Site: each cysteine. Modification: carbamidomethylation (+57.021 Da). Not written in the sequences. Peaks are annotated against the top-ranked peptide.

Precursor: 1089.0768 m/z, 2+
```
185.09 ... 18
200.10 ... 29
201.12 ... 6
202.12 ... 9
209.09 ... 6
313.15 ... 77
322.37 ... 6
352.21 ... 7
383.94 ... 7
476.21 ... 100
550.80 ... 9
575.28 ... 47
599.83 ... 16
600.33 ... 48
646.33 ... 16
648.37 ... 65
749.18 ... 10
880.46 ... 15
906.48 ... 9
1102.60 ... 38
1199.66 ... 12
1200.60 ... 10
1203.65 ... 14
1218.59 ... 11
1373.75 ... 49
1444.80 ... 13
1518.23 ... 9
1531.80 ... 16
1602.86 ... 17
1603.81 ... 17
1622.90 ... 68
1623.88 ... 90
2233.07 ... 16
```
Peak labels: 648.37 [y6], 1102.60 [y10], 1203.65 [y11 +T], 1373.75 [y13 +GL], 1444.80 [y14 +A], 1602.86 [y16 +AS], 185.09 [b2 +[Acetyl]-AA], 313.15 [b3 +Q], 476.21 [b4 +Y], 575.28 [b5 +V], 201.12 [y2-NH3], 200.10 [int. AQ]
Peptide: [Acetyl]-AAQYVASAGLTAVFHPIGYAK
How sure: confident
Mods: acetylation on the N-terminus
Formula: C102H153N25O28
Calculated monoisotopic mass: 2176.1317 Da
Precursor mass error: +3.4 ppm
Share of listed intensity explained: 54%
Cleavages seen: 9 of 20
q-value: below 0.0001
Organism: Mytilus edulis
Observed mass: 2176.139 Da
Order not shown by the fragments: A1-A2, A6-S7, G9-L10, A12-H15, P16-K21

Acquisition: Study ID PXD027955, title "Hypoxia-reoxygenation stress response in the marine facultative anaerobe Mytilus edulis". Derived from Mytilus edulis. Recorded for this sample: material: digestive gland mitochondria; extract: phosphoprotein enrichment; treatment: hypoxia-reoxygenation (10 min anoxia, 15 min reoxygenation). Protease for the digest: trypsin. What were the spectra measured on? Q Exactive.